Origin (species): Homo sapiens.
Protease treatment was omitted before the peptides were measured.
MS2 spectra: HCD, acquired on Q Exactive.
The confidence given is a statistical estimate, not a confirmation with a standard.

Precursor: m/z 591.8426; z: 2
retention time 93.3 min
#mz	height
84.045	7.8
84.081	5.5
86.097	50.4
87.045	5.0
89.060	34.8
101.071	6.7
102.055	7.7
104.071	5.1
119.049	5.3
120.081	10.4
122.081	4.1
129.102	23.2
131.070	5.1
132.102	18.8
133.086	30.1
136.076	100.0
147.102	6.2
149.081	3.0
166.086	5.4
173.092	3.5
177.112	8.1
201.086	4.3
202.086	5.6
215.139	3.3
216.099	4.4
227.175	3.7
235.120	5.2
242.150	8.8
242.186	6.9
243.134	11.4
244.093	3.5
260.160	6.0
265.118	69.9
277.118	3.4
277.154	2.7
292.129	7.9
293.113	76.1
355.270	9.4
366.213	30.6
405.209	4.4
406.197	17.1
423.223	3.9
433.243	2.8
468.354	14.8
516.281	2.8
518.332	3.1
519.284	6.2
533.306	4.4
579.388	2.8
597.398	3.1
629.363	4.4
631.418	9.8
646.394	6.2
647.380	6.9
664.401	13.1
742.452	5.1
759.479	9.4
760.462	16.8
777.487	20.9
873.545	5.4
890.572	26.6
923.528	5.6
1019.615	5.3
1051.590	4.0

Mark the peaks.
84.05 = immonium E-H2O, 84.08 = immonium K-NH3, 86.10 = immonium L/I, 101.07 = immonium Q, 102.06 = immonium E, 132.10 = y1, 136.08 = immonium Y, 227.18 = int(IL), 242.15 = y2-H2O, 242.19 = int(LK), 243.13 = y2-NH3, 260.16 = y2, 265.12 = a2, 277.15 = int(IY), 292.13 = int(YQ), 293.11 = b2, 355.27 = int(ILK), 406.20 = b3, 423.22 = y3, 468.35 = int(ILKI), 518.33 = int(LKIY), 519.28 = b4, 533.31 = int(KIYQ), 629.36 = b5-H2O, 647.38 = b5, 664.40 = y5, 742.45 = b6-H2O, 760.46 = b6, 777.49 = y6, 873.55 = y7-NH3, 890.57 = y7, 923.53 = b7, 1019.62 = y8, 1051.59 = b8

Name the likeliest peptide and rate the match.
YEILKIYQL
Probability correct: 0.99

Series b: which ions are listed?
b2, b3, b4, b5, b6, b7 and b8.

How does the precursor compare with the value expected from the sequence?
With a calculated m/z of 591.8421, the error comes to +0.9 ppm.

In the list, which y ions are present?
y1, y2, y3, y5, y6, y7 and y8.

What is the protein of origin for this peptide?
Caspase-8 (CASP8, Q14790), residues 293 to 301.